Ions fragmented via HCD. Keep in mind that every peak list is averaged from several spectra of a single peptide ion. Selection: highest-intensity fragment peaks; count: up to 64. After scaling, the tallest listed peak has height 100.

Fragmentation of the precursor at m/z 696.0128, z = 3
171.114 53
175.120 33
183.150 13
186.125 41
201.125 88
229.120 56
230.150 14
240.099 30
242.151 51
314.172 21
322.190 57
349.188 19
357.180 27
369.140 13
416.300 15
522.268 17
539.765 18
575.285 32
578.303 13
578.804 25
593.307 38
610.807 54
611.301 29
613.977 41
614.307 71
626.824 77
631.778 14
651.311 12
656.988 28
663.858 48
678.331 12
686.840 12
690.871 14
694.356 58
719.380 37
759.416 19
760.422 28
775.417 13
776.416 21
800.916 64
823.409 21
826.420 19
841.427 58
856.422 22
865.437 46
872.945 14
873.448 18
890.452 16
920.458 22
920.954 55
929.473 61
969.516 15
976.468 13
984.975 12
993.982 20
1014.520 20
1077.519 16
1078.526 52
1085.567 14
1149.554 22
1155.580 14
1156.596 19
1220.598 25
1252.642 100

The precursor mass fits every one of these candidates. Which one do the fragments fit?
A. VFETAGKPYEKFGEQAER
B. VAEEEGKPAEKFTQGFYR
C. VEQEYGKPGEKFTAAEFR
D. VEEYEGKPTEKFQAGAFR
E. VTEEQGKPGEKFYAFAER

Answer: C
Number of matched b and y ions: 4 for A, 3 for B, 19 for C, 5 for D and 6 for E.

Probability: 0.99
Marked peaks: 175.120: y_1+, 322.190: y_2+, 522.268: y_4+, 593.307: y_5+, 694.356: y_6+, 841.427: y_7+, 969.516: y_8+, 1155.580: y_10+, 578.303: y_10++, 1252.642: y_11+, 626.824: y_11++, 690.871: y_12++, 719.380: y_13++, 800.916: y_14++, 865.437: y_15++, 929.473: y_16++, 993.982: y_17++, 229.120: b_2+, 357.180: b_3+, 823.409: y_7-H2O+, 920.458: y_16-H2O++, 920.954: y_16-NH3++, 984.975: y_17-H2O++, 614.307: b_11-H2O++, 201.125: a_2+, 186.125: int GK, 349.188: int YGK, 1156.596: y_10+ iso1